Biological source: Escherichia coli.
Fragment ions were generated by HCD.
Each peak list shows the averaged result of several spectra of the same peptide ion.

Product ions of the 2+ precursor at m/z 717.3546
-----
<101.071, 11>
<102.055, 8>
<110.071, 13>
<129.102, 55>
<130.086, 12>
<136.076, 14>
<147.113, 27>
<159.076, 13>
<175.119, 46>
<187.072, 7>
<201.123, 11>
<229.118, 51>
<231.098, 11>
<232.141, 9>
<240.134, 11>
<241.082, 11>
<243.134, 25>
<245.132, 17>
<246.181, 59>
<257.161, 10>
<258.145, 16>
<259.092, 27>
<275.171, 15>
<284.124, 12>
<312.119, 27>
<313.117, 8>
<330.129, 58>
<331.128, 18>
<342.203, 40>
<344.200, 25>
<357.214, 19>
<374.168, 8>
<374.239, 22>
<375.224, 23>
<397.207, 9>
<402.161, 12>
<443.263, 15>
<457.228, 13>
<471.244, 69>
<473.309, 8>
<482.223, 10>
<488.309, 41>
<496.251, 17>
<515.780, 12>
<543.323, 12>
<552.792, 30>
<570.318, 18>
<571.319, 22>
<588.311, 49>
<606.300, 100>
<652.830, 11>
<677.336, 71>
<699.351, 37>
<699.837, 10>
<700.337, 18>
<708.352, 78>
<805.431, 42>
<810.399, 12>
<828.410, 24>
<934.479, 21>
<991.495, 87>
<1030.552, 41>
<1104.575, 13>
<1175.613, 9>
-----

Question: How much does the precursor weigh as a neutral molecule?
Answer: 1432.695 Da, obtained as 2 × (m/z − 1.00728).

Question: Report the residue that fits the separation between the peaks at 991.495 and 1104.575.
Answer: The observed gap, 113.080, agrees with the residue mass of leucine or isoleucine (L/I), 113.084.

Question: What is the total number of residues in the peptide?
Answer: It contains 13 residues.

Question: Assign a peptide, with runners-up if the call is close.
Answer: EEALGEKAPYNGR
Assignment confidence: 99%

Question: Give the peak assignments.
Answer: 606.300 = y5 | 991.495 = y9 | 708.352 = precursor-H2O(2+) | 677.336 = y6 | 330.129 = b3 | 588.311 = y11(2+) | 175.119 = y1 | 805.431 = y7 | 552.792 = y10(2+) | 312.119 = b3-H2O | 259.092 = b2 | 828.410 = b8 | 934.479 = y8 | 331.128 = b3 isotope | 496.251 = y9(2+) | 258.145 = int. EK | 136.076 = immonium Y | 1104.575 = y10 | 159.076 = int. GE-CO | 810.399 = b8-H2O | 231.098 = a2 | 652.830 = y12(2+) | 240.134 = int. EK-H2O | 241.082 = b2-H2O | 482.223 = b5-H2O | 1175.613 = y11 | 232.141 = y2 | 102.055 = a1 | 313.117 = b3-H2O isotope | 187.072 = int. GE

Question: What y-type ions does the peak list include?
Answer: y1, y2, y5, y6, y7, y8, y9, y10, y11 and y12.

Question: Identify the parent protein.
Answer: Enolase (eno, P0A6P9), residues 413 to 425.

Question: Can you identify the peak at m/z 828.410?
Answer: At m/z 828.410: b8, corresponding to the first 8 residues (EEALGEKA), charge 1+.

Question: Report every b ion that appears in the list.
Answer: b2, b3 and b8.